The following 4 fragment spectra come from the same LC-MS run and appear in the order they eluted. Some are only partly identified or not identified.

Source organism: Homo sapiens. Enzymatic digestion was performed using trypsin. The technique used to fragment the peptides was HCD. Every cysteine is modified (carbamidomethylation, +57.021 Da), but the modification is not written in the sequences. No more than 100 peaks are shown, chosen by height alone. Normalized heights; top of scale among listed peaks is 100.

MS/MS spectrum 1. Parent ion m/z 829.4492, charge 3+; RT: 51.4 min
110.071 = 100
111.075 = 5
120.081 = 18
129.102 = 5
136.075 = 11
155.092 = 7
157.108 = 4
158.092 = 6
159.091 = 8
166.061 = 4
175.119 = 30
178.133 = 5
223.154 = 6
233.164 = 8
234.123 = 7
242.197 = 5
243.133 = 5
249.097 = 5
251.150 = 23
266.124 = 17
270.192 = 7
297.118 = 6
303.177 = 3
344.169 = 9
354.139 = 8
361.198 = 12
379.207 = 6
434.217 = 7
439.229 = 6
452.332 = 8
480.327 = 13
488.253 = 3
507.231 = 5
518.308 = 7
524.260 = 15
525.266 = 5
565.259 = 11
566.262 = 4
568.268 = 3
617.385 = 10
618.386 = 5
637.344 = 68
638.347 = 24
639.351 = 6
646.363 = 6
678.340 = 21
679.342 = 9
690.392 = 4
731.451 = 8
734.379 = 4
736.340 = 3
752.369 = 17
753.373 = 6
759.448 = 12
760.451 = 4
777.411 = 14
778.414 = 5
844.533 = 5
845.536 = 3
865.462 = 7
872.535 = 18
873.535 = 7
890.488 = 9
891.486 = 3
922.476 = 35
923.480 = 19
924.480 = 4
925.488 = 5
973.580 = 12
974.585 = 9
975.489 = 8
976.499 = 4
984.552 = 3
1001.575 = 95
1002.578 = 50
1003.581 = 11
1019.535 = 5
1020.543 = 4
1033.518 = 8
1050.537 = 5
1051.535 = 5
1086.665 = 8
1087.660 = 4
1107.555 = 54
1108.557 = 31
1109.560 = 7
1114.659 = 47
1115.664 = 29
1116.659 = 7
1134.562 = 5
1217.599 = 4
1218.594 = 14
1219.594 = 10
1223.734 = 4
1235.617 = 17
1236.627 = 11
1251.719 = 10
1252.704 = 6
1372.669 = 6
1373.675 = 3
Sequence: LFTRQLLELHQGQGLDIYWR [99%]
Intensity explained: 81%
Ions assigned: {"110.071": "imm(H)", "111.075": "imm(H) isotope", "120.081": "imm(F)", "136.075": "imm(Y)", "157.108": "y1-H2O", "158.092": "y1-NH3", "159.091": "imm(W)", "175.119": "y1", "223.154": "int. LH-CO", "233.164": "a2", "243.133": "int. LE", "251.150": "int. LH", "266.124": "int. HQ", "344.169": "y2-NH3", "361.198": "y2", "379.207": "int. LHQ", "507.231": "y3-NH3", "518.308": "b4", "524.260": "y3", "525.266": "y3 isotope", "637.344": "y4", "638.347": "y4 isotope", "639.351": "y4 2nd isotope", "646.363": "b5", "690.392": "b11++", "731.451": "a6", "734.379": "y12-H2O++", "752.369": "y5", "753.373": "y5 isotope", "759.448": "b6", "760.451": "b6 isotope", "844.533": "a7", "845.536": "a7 isotope", "865.462": "y6", "872.535": "b7", "873.535": "b7 isotope", "922.476": "y7", "923.480": "y7 isotope", "924.480": "y7 2nd isotope", "925.488": "b16++", "973.580": "a8", "974.585": "a8 isotope", "984.552": "b8-NH3", "1001.575": "b8", "1002.578": "b8 isotope", "1003.581": "b8 2nd isotope", "1033.518": "y8-NH3", "1050.537": "y8", "1051.535": "y8 isotope", "1086.665": "a9", "1087.660": "a9 isotope", "1107.555": "y9", "1108.557": "y9 isotope", "1109.560": "y9 2nd isotope", "1114.659": "b9", "1115.664": "b9 isotope", "1116.659": "b9 2nd isotope", "1217.599": "y10-H2O", "1218.594": "y10-NH3", "1219.594": "y10-NH3 isotope", "1235.617": "y10", "1236.627": "y10 isotope", "1251.719": "b10", "1372.669": "y11", "1373.675": "y11 isotope"}

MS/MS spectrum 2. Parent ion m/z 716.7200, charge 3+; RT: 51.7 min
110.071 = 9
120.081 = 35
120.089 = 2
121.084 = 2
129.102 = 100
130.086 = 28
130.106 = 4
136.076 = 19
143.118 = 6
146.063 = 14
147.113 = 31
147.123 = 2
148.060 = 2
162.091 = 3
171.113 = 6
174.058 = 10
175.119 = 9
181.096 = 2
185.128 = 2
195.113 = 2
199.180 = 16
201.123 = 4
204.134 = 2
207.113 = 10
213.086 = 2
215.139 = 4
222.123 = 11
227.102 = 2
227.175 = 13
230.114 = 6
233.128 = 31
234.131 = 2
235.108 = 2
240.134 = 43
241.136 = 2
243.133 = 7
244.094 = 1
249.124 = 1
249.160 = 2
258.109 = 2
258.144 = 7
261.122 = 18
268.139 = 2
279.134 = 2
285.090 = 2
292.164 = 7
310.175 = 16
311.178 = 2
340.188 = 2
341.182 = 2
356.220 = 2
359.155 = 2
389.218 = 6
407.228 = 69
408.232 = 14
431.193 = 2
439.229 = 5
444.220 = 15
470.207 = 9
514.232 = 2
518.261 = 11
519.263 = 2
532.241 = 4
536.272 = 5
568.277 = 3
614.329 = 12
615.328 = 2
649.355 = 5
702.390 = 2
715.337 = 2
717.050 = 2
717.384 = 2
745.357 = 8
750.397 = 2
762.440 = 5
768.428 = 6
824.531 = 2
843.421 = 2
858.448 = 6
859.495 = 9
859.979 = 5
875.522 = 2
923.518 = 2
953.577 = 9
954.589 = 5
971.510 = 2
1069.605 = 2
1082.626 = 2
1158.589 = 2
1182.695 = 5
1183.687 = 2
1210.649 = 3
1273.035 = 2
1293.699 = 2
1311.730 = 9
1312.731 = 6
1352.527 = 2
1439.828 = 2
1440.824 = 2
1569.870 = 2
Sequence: (+42.01)-MEKTQETVQRILLEPYK [90%]
Intensity explained: 47%
Ions assigned: {"129.102": "y1-H2O", "130.086": "y1-NH3", "130.106": "y1-H2O isotope", "136.076": "imm(Y)", "146.063": "a1", "147.113": "y1", "174.058": "b1", "258.109": "b4-NH3++", "285.090": "b2-H2O", "292.164": "y2-H2O", "310.175": "y2", "311.178": "y2 isotope", "340.188": "int. LEP", "356.220": "int. LLE", "359.155": "int. TQE", "389.218": "y3-H2O", "407.228": "y3", "408.232": "y3 isotope", "431.193": "b3", "514.232": "b4-H2O", "518.261": "y4-H2O", "519.263": "y4-H2O isotope", "532.241": "b4", "536.272": "y4", "649.355": "y5", "750.397": "b12++", "762.440": "y6", "875.522": "y7", "923.518": "y15++"}

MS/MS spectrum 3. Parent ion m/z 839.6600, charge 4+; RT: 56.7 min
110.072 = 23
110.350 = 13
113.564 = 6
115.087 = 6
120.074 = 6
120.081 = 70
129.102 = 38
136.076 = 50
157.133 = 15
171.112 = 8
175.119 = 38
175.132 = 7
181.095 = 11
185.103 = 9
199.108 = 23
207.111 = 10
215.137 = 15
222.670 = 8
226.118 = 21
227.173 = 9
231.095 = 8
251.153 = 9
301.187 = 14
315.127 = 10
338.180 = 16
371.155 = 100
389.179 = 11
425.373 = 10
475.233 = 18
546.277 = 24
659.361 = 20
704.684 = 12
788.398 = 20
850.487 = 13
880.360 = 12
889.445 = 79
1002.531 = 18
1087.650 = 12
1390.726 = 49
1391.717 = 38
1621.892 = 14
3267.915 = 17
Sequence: LAQDDLHIMDSLELPTGDPQYLTELAHYR via the M+1 peak [80%]
Ions assigned: {"110.072": "imm(H)", "136.076": "imm(Y)", "157.133": "a2", "171.112": "int. PT-CO", "175.119": "y1", "181.095": "int. PT-H2O", "199.108": "int. PT", "215.137": "int. LT", "226.118": "int. PQ", "231.095": "int. TE", "315.127": "int. AQD", "338.180": "y2", "371.155": "int. PTGD", "389.179": "int. PQY", "475.233": "y3", "546.277": "y4", "659.361": "y5", "788.398": "y6", "889.445": "y7", "1002.531": "y8", "1390.726": "y11"}

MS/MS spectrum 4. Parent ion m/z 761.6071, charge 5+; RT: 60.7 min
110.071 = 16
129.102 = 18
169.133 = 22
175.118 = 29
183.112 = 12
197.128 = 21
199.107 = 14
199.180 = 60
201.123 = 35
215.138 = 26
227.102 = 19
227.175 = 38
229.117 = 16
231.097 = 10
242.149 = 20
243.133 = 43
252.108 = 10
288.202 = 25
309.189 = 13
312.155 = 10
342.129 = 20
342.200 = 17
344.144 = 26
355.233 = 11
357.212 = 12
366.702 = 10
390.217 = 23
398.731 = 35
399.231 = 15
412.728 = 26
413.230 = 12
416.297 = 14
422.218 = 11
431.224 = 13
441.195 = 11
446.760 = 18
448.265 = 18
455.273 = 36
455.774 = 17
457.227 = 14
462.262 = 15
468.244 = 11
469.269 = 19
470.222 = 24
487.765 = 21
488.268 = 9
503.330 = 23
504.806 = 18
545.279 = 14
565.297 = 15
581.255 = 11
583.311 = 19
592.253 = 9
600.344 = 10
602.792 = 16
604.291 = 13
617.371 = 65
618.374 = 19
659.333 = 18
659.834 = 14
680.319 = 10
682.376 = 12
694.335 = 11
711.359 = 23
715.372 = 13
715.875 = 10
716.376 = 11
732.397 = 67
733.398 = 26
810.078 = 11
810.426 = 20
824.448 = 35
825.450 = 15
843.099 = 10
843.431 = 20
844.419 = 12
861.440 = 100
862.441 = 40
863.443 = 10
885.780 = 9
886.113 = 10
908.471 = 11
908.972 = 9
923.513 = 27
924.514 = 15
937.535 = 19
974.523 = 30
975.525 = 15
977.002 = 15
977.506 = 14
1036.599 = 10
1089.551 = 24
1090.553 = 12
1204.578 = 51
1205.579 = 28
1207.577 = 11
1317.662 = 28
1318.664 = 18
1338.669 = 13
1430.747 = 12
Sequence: VPEDKLQIIIEVTEMLHNASLLIDDIEDNSKLR [99%]
Intensity explained: 76%
Ions assigned: {"110.071": "imm(H)", "169.133": "a2", "175.118": "y1", "183.112": "int. VT-H2O", "197.128": "b2", "199.107": "int. PE-CO", "199.180": "int. II-CO", "201.123": "int. VT", "215.138": "int. IE-CO", "227.102": "int. PE", "227.175": "int. II", "229.117": "int. EV", "231.097": "int. TE", "242.149": "int. LQ", "243.133": "int. IE", "252.108": "int. HN", "288.202": "y2", "309.189": "y5++", "342.129": "int. PED", "342.200": "int. IEV", "344.144": "int. IDD", "355.233": "int. LQI", "357.212": "int. DKL", "366.702": "y6++", "416.297": "y3", "422.218": "y7-H2O++", "431.224": "y7++", "441.195": "b4", "457.227": "int. LIDD", "462.262": "b8++", "470.222": "int. PEDK", "487.765": "y8++", "488.268": "y8++ isotope", "503.330": "y4", "545.279": "y9++", "583.311": "int. PEDKL", "600.344": "y5-NH3", "602.792": "y10++", "617.371": "y5", "618.374": "y5 isotope", "659.333": "y11++", "659.834": "y11++ isotope", "682.376": "b6", "715.372": "y6-NH3", "716.376": "y6-NH3 isotope", "732.397": "y6", "733.398": "y6 isotope", "810.426": "b7", "843.431": "y7-H2O", "844.419": "y7-NH3", "861.440": "y7", "862.441": "y7 isotope", "863.443": "y7 2nd isotope", "885.780": "y23+++", "886.113": "y23+++ isotope", "908.471": "y16++", "908.972": "y16++ isotope", "923.513": "b8", "924.514": "b8 isotope", "974.523": "y8", "975.525": "y8 isotope", "977.002": "y17++", "977.506": "y17++ isotope", "1036.599": "b9", "1089.551": "y9", "1090.553": "y9 isotope", "1204.578": "y10", "1205.579": "y10 isotope", "1317.662": "y11", "1318.664": "y11 isotope", "1430.747": "y12"}